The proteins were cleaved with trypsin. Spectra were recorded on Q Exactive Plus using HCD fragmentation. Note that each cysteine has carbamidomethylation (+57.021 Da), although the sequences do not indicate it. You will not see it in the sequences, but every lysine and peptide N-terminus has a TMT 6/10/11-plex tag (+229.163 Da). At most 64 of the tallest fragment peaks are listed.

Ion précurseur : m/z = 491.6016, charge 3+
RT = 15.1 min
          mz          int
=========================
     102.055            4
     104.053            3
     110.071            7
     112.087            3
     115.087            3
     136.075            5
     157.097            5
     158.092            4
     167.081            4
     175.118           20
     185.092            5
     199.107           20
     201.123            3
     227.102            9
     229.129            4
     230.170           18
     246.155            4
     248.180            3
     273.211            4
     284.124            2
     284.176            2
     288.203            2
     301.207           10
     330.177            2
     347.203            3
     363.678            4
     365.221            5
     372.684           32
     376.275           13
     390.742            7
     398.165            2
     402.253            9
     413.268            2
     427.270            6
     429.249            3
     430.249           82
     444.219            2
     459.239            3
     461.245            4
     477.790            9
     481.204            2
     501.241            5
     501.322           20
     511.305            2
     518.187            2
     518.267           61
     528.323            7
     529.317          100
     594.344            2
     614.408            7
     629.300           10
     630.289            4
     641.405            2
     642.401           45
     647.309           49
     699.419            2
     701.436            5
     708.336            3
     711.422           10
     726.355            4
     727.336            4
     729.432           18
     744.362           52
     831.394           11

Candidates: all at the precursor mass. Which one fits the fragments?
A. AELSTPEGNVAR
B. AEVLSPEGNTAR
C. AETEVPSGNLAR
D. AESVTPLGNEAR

B = AEVLSPEGNTAR. Matching the b and y ions to the spectrum gives 4 for A, 14 for B, 4 for C and 5 for D.

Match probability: 99%
Annotated peaks:
mz,ion
102.055,imm. E
112.087,imm. R-NH3
157.097,internal SP-CO
158.092,y1-NH3+
167.081,internal SP-H2O
175.118,y1+
185.092,internal SP
199.107,internal PE-CO
201.123,internal LS
227.102,internal PE
229.129,y2-NH3+
230.170,cleaved tag
246.155,y2+
273.211,a1+
284.124,internal PEG
301.207,b1+
330.177,y3-NH3+
347.203,y3+
363.678,y7-H2O++
372.684,y7++
398.165,internal PEGN
402.253,a2+
430.249,b2+
444.219,y4-NH3+
461.245,y4+
501.241,y5-NH3+
501.322,a3+
511.305,b3-H2O+
518.267,y5+
529.317,b3+
614.408,a4+
629.300,y6-H2O+
630.289,y6-NH3+
642.401,b4+
647.309,y6+
701.436,a5+
711.422,b5-H2O+
726.355,y7-H2O+
727.336,y7-NH3+
729.432,b5+
744.362,y7+
831.394,y8+